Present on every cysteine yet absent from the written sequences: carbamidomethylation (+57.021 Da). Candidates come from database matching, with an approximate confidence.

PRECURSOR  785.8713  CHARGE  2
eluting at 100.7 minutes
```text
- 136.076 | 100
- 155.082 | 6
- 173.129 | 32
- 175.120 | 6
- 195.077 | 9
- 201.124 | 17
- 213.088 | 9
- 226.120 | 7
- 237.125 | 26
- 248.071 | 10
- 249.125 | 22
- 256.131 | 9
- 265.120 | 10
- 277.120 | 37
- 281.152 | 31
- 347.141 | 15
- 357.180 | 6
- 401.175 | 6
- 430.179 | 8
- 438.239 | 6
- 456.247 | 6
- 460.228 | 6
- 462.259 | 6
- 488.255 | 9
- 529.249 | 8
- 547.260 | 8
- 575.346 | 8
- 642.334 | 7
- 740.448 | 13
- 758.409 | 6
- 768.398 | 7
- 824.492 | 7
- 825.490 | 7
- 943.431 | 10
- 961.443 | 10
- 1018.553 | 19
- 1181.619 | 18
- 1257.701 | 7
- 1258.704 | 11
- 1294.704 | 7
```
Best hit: TVSCVLEDGVETYV
Reliability: 0.80
Other possibilities: none
Measured neutral mass: 1569.728 Da
Peaks accounted for:
- 136.076: imm(Y)
- 173.129: a2+
- 201.124: b2+
- 237.125: internal TY-CO
- 248.071: internal SC
- 265.120: internal TY
- 281.152: y2+
- 347.141: internal VSC
- 430.179: b4-H2O+
- 529.249: b5-H2O+
- 547.260: b5+
- 642.334: b6-H2O+
- 943.431: b9-H2O+
- 961.443: b9+

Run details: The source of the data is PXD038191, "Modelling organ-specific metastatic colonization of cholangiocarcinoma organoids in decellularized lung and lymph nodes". Species sampled: Homo sapiens. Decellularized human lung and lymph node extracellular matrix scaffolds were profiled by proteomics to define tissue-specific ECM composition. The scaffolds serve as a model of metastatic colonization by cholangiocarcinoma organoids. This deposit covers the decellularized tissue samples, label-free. Decellularized scaffolds homogenized, reduced, alkylated, PNGase F and trypsin digested, C18 stage-tip desalted; nanoLC 90 min gradient, Orbitrap Fusion Lumos, HCD data-dependent acquisition, label-free. Enzymatic digestion was performed using trypsin. Tandem mass spectra were obtained on Orbitrap Fusion Lumos by means of HCD fragmentation.